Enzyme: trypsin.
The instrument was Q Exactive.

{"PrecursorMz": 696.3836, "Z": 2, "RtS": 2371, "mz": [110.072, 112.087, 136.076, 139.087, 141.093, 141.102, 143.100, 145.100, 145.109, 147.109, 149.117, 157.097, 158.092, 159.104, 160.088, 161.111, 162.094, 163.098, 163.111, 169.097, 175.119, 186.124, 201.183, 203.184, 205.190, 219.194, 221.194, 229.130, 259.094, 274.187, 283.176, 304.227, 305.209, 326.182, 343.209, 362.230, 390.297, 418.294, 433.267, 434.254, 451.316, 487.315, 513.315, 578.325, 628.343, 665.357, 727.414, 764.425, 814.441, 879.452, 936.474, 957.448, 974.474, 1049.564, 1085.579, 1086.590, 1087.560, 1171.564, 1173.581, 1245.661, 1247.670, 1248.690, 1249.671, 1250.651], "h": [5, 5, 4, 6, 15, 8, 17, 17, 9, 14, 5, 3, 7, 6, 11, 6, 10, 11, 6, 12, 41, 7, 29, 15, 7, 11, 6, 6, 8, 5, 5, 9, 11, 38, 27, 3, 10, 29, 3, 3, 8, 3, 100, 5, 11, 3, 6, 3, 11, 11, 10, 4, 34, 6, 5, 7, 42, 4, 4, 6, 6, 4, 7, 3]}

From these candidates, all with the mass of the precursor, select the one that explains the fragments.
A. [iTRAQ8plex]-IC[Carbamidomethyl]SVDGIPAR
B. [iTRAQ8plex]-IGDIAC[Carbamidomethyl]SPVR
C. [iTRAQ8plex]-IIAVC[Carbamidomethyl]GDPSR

[iTRAQ8plex]-IC[Carbamidomethyl]SVDGIPAR, choice A. Matched ions (b and y): 14 for A, 4 for B and 3 for C.

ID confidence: high, 99%
Assignments:
  175.119 y(1)
  343.209 y(3)
  513.315 y(5)
  628.343 y(6)
  727.414 y(7)
  814.441 y(8)
  974.474 y(9)
  418.294 b(1)
  578.325 b(2)
  665.357 b(3)
  764.425 b(4)
  879.452 b(5)
  936.474 b(6)
  1049.564 b(7)
  158.092 y(1)-NH3
  229.130 y(2)-NH3
  326.182 y(3)-NH3
  957.448 y(9)-NH3
  390.297 a(1)
  141.102 int(PA-CO)
  169.097 int(PA)
  112.087 imm(R-NH3)